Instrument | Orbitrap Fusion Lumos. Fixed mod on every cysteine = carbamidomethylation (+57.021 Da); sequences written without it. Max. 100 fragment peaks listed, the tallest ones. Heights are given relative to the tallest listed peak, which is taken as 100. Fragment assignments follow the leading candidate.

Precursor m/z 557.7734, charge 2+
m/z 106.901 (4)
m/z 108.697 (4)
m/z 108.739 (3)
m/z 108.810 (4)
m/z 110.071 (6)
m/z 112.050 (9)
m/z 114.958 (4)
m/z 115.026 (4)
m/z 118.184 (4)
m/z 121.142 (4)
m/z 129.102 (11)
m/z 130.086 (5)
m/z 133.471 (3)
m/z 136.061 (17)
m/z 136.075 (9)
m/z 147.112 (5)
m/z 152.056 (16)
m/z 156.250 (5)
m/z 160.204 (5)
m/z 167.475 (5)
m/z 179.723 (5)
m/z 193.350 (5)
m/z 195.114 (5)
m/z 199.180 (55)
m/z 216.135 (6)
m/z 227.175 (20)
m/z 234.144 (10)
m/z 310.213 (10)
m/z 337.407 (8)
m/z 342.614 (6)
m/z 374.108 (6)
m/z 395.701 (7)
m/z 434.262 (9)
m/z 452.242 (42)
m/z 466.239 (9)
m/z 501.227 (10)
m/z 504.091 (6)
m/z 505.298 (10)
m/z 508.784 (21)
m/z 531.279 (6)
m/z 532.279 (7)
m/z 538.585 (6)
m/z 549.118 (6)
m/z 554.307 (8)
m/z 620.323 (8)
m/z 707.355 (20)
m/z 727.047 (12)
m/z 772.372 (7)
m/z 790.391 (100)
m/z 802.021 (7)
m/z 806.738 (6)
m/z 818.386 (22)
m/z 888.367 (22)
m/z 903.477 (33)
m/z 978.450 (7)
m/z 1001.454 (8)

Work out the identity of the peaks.
129.102 → y1-H2O+
130.086 → y1-NH3+
147.112 → y1+
199.180 → a2+
216.135 → y2-H2O+
227.175 → b2+
234.144 → y2+
310.213 → b3-H3PO4+
395.701 → y8-H3PO4++
434.262 → y4+
452.242 → y9-H3PO4++
501.227 → y9++
505.298 → y5+
508.784 → precursor-H3PO4++
620.323 → y6+
707.355 → y7+
790.391 → y8-H3PO4+
888.367 → y8+
903.477 → y9-H3PO4+
1001.454 → y9+

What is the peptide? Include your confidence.
ILT(ph)SDATVSK
Assignment confidence: firm, 98%

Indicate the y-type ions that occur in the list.
y1, y2, y4, y5, y6, y7, y8 and y9.

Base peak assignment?
m/z 790.391 is y8-H3PO4+: the last 8 residues (TSDATVSK), charge 1+ after loss of phosphoric acid.

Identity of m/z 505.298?
m/z 505.298 represents y5+, namely the last 5 residues (ATVSK), charge 1+.

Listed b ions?
b2.